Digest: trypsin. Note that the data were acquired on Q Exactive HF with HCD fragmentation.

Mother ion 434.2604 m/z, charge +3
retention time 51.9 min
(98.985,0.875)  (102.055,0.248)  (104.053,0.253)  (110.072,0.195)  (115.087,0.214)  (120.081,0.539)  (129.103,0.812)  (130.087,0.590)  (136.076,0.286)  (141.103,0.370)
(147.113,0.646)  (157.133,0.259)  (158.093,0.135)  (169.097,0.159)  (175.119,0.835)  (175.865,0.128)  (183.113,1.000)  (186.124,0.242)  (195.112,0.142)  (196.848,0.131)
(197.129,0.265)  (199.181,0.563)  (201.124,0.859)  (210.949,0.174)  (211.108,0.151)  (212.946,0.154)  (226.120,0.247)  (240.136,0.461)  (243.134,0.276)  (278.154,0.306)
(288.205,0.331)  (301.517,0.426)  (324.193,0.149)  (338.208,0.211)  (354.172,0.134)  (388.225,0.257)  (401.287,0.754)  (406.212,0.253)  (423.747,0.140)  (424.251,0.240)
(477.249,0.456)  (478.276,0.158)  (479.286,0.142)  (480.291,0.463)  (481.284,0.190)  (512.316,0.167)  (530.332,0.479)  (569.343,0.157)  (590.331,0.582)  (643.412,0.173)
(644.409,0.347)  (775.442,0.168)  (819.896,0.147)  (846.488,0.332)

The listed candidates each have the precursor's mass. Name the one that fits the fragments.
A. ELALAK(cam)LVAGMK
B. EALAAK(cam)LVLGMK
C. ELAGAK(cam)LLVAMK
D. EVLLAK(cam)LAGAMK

D - EVLLAK(cam)LAGAMK.

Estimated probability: 0.90
Marked peaks: 102.055 (a1); 104.053 (imm M); 129.103 (y1-H2O); 130.087 (y1-NH3); 147.113 (y1); 201.124 (a2); 211.108 (b2-H2O); 278.154 (y2); 324.193 (b3-H2O); 388.225 (y7(2+)); 406.212 (y4); 423.747 (y8(2+)); 477.249 (y5); 480.291 (y9(2+)); 512.316 (b10(2+)); 590.331 (y6); 775.442 (y7); 846.488 (y8)